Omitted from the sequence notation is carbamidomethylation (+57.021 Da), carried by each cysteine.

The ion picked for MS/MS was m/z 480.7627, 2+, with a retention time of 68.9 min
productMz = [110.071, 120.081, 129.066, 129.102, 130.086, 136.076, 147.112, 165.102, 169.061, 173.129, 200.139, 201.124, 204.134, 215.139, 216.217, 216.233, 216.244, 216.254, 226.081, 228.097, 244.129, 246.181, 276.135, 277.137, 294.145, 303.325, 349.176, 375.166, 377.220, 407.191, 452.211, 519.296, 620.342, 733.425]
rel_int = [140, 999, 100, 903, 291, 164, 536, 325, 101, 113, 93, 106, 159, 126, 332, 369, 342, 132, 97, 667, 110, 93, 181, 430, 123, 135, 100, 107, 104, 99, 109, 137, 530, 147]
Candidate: (+42.01)-ANITAAMVK 0.99
Mods: acetylation on the N-terminus
Molecular formula: C41H73N11O13S
Precursor mass error: -0.2 ppm
Share of listed intensity explained: 43%
Protein: Elongation factor Ts (tsf, B9L8B2)
Location: 2-10
Neutral mass: 959.511 Da
Order taken from the database: A1-N2
Identified fragments:
ion	m/z
y1 +K	147.112
y2 +V	246.181
y3 +M	377.220
y5 +AA	519.296
y6 +T	620.342
y7 +I	733.425
b2 +(+42.01)-AN	228.097
y1-H2O	129.102
y1-NH3	130.086
internal-TAA	244.129
internal-TAAM	375.166

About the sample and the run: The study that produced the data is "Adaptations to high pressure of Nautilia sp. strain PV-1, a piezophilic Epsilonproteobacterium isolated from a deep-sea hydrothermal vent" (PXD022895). Sample: Nautilia sp. PV-1. Conditions of this sample: strain: PV-1; material: cells; genome: NZ_CP026530. Peptides were produced with trypsin as the protease. Source instrument: Q Exactive HF.